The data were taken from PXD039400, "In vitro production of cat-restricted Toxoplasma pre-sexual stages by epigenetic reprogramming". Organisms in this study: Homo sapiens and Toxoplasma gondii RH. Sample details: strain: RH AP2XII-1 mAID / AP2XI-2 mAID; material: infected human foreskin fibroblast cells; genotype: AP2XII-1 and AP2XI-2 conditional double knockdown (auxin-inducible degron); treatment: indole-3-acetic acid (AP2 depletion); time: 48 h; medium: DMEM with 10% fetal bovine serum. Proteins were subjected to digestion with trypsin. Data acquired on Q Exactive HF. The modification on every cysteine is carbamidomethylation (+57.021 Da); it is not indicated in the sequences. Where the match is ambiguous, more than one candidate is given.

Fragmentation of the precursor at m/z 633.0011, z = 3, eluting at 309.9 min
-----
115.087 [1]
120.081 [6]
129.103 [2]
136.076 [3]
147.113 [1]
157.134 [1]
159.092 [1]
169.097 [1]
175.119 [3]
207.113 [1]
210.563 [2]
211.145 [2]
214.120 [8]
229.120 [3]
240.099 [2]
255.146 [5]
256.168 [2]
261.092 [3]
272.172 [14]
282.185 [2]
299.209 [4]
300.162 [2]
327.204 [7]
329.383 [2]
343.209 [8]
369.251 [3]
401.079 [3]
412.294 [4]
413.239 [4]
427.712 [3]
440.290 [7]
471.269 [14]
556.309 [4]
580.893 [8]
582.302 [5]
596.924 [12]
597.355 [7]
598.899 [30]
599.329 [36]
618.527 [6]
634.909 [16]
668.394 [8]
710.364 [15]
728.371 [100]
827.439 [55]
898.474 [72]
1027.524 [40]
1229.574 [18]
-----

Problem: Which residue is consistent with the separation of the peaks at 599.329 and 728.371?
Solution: The distance between the peaks is 129.042, which fits the residue mass of glutamate (E), 129.043.

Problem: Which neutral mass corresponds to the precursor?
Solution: 1895.981 Da, i.e. (m/z − 1.00728) × 3.

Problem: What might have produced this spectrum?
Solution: AAALLVEAMEAVEQQAPR
ID confidence: almost certain, 99%
Runners-up: none found

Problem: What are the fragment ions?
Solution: {"115.09": "a2", "169.10": "AP internal", "175.12": "y1", "214.12": "b3", "229.12": "VE internal", "255.15": "y2-NH3", "256.17": "AAL internal", "261.09": "ME internal", "272.17": "y2", "299.21": "a4", "327.20": "b4", "343.21": "y3", "369.25": "AALL internal", "412.29": "a5", "413.24": "LVEA internal", "440.29": "b5", "471.27": "y4", "582.30": "y5-NH3", "599.33": "y5", "668.39": "b7", "710.36": "y6-H2O", "728.37": "y6", "827.44": "y7", "898.47": "y8", "1027.52": "y9"}

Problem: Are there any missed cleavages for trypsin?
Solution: None.

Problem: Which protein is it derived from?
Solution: ATP-dependent RNA helicase, putative (BN1205_046200, V4ZCA3, Toxoplasma gondii), residues 711 to 728.

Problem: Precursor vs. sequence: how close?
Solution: theoretical_mz=632.9998; error=+2.1 ppm.

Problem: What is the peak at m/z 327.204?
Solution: At m/z 327.204: b4, corresponding to the first 4 residues (AAAL), charge 1+.